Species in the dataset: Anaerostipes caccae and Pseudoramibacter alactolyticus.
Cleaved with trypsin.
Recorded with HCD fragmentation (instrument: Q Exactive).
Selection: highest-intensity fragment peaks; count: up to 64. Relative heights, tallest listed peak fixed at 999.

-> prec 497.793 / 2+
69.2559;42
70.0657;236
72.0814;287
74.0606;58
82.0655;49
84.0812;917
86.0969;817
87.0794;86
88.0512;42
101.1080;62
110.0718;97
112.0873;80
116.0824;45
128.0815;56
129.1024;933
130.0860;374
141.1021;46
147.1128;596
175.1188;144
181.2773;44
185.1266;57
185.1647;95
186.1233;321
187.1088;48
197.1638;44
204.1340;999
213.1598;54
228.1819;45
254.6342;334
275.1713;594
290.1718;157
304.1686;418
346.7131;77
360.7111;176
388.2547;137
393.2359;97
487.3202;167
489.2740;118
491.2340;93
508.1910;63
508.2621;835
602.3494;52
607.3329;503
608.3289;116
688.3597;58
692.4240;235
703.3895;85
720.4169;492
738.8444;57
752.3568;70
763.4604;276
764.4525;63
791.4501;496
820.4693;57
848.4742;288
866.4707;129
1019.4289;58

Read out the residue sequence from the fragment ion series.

Charge 2+ and m/z 497.793 put the neutral mass of the precursor at 993.571 Da.

Here is the y series, read from the C-terminus and starting from water plus a proton (19.018):
y1 147.1128: +128.0950 = K
y2 204.1340: +57.0212 = G
y3 275.1713: +71.0373 = A
y4 388.2547: +113.0834 = L/I
y5 487.3202: +99.0655 = V
y6 602.3494: +115.0292 = D
What remains between the final y ion and the whole peptide (MH+)? 392.23 = a gap of unknown composition

Reading the b ions from the N-terminus, with a proton (1.007) as the start:
b? 393.2359: +392.2286 = a gap of unknown composition
b? 508.2621: +115.0262 = D
b? 607.3329: +99.0708 = V
b? 720.4169: +113.0840 = L/I
b? 791.4501: +71.0332 = A
b? 848.4742: +57.0241 = G
The last b ion falls 128.09 short of MH+ minus water, which corresponds to K

That gives [392.2286]DVLAGK; these steps do not settle the rest. I and L are not distinguished.

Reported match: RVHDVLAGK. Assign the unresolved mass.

- RVH: calculated 392.228, observed 392.2286
Peptide mass: 993.572 Da (calculated).

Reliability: 99%
Assignments: 72.08 [imm. V]; 84.08 [imm. K-NH3]; 86.10 [imm. L/I]; 101.11 [imm. K]; 110.07 [imm. H]; 112.09 [imm. R-NH3]; 129.10 [y1-H2O]; 130.09 [y1-NH3]; 147.11 [y1]; 185.13 [internal LA]; 185.16 [internal VL-CO]; 186.12 [y2-H2O]; 187.11 [y2-NH3]; 204.13 [y2]; 213.16 [internal VL]; 228.18 [a2]; 254.63 [b4²⁺]; 275.17 [y3]; 304.17 [b5²⁺]; 360.71 [b6²⁺]; 388.25 [y4]; 393.24 [b3]; 487.32 [y5]; 489.27 [precursor-NH3²⁺]; 491.23 [b4-NH3]; 508.26 [b4]; 602.35 [y6]; 607.33 [b5]; 692.42 [a6]; 703.39 [b6-NH3]; 720.42 [b6]; 763.46 [a7]; 791.45 [b7]; 820.47 [y8-H2O]; 848.47 [b8]